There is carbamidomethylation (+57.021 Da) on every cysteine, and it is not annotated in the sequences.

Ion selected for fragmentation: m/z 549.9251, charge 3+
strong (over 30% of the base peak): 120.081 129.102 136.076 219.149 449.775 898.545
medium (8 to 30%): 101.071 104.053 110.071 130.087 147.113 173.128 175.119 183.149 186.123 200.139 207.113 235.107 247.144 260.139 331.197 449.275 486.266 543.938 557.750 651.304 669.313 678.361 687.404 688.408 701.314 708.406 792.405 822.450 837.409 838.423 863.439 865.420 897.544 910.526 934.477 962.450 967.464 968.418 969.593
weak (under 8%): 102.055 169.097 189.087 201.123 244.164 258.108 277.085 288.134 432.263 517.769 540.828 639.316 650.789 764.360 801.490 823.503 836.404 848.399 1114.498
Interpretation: FVTWM[Oxidation]EAQGHNPSK - near certain
Mods: oxidation on M5
Calculated monoisotopic mass: 1646.7511 Da
Mass error: +1.4 ppm
Matched intensity: 40%
Bond coverage: 8 of 13
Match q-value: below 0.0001
Labelled peaks: [(101.071, "imm. Q"), (102.055, "imm. E"), (104.053, "imm. M"), (110.071, "imm. H"), (120.081, "imm. F"), (129.102, "y1-H2O"), (130.087, "y1-NH3"), (147.113, "y1"), (219.149, "a2"), (247.144, "b2"), (331.197, "y3"), (557.750, "y10(2+)"), (639.316, "y6"), (650.789, "y11(2+)"), (669.313, "y12-CH4SO(2+)"), (701.314, "y12(2+)"), (838.423, "y8"), (967.464, "y9"), (1114.498, "y10")]

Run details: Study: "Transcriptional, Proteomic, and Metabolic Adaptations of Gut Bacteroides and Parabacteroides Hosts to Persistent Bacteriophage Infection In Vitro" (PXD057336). Digestion enzyme: trypsin. Fragmentation by HCD; spectra measured on Orbitrap Exploris 480.